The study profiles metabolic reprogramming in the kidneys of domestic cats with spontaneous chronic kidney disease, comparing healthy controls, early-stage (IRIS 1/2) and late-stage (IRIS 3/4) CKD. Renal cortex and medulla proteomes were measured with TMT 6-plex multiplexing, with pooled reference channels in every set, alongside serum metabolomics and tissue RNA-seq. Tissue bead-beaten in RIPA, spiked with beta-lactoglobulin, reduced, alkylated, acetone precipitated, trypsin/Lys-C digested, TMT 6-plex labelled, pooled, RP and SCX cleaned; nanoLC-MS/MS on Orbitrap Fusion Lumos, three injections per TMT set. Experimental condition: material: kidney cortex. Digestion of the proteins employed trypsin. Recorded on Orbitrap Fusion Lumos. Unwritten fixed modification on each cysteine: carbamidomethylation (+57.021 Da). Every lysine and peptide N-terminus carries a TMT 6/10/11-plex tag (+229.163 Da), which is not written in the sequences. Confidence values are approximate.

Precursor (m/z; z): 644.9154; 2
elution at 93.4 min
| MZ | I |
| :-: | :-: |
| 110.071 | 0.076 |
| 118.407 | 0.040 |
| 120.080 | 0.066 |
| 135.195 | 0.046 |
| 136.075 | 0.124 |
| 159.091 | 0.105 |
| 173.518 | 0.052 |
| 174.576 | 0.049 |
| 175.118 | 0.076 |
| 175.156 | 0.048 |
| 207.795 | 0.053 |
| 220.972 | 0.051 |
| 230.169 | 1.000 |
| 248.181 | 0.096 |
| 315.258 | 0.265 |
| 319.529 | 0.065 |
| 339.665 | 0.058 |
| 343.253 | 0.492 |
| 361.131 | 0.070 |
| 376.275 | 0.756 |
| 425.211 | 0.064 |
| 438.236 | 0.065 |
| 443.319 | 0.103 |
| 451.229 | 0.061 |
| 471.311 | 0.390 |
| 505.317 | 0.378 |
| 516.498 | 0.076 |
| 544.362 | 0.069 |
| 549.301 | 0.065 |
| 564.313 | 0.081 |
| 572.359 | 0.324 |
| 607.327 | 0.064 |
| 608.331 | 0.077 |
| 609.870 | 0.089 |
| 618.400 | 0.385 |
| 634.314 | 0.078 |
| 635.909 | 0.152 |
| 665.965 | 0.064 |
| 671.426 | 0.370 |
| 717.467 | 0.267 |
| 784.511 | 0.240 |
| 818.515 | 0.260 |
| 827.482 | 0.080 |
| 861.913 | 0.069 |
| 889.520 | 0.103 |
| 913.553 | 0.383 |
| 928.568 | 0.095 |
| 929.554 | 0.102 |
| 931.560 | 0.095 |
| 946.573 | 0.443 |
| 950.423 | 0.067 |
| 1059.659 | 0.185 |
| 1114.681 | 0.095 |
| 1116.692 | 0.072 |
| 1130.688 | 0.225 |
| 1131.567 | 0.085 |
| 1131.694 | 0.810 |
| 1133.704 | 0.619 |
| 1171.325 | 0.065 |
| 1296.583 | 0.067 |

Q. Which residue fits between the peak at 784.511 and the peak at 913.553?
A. The gap comes to 129.042. The residue that fits is glutamate (E), residue mass 129.043.

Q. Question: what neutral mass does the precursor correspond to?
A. Taking the proton mass 1.00728 off the m/z and then multiplying by 2 gives 1287.816 Da.

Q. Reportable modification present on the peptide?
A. Nope.

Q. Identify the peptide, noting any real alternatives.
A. LQTVLEK (0.99)

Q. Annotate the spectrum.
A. [(230.17, "intact tag"), (315.26, "a1"), (343.25, "b1"), (376.28, "y1"), (443.32, "a2"), (471.31, "b2"), (505.32, "y2"), (544.36, "a3"), (572.36, "b3"), (618.40, "y3"), (635.91, "precursor-H2O++"), (671.43, "b4"), (717.47, "y4"), (784.51, "b5"), (818.52, "y5"), (913.55, "b6"), (928.57, "y6-H2O"), (929.55, "y6-NH3"), (946.57, "y6")]

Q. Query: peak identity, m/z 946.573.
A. It is y6 at m/z 946.573: the last 6 residues (QTVLEK), charge 1+.